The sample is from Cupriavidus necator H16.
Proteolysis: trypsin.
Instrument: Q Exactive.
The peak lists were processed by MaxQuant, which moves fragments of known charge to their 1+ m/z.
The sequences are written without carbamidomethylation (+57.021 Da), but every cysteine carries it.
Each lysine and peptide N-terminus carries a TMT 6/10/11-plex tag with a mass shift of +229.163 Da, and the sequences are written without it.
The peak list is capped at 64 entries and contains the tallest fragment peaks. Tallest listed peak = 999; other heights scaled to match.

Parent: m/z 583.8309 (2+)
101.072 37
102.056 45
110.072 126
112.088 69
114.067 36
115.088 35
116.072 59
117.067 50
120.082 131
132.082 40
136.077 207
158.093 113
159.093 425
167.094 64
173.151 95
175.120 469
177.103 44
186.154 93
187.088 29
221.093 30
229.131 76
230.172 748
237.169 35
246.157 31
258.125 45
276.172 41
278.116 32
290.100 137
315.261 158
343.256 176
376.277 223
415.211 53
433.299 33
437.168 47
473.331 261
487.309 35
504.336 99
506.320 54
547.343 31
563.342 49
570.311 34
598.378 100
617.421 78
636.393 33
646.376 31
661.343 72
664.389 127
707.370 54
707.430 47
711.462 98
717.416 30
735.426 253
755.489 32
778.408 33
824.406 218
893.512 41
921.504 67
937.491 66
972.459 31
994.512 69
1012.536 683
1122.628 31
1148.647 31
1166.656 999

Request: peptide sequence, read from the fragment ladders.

The 2+ precursor at m/z 583.8309 corresponds to a neutral mass of 1165.647 Da.

y fragments, read from the C-terminus, starting with one water and one proton (19.018):
y1 175.120: +156.102 = R
y2 246.157: +71.037 = A
y ion 661.343: +415.186 = an unassigned stretch
y ion 824.406: +163.063 = Y
From the last y ion up to MH+: 342.25 = L/I with the terminal +229.16

Start at 1.007 (a proton) and follow the b series from the N-terminus:
b1 343.256: +342.249 = L/I with the terminal +229.16
b2 506.320: +163.064 = Y
b3 563.342: +57.022 = G
b4 664.389: +101.047 = T
b5 735.426: +71.037 = A
b6 921.504: +186.078 = W
MH+ minus water minus the last b ion: 227.14 = a gap that may be A + R, or L/I + N, or Q + V (this step gives no order)

Peptide: IYGTAWAR | calculated mass: 1165.645 Da. These steps cannot tell L from I.

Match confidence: secure, 99%
Matched peaks: 112.088 R-17 immonium, 136.077 Y immonium, 158.093 y1-17, 159.093 W immonium, 175.120 y1, 229.131 y2-17, 230.172 whole tag, 246.157 y2, 315.261 a1, 343.256 b1, 415.211 y3-17, 506.320 b2, 563.342 b3, 636.393 a4, 646.376 b4-18, 661.343 y6, 664.389 b4, 707.430 a5, 717.416 b5-18, 735.426 b5, 824.406 y7, 893.512 a6, 921.504 b6, 1166.656 precursor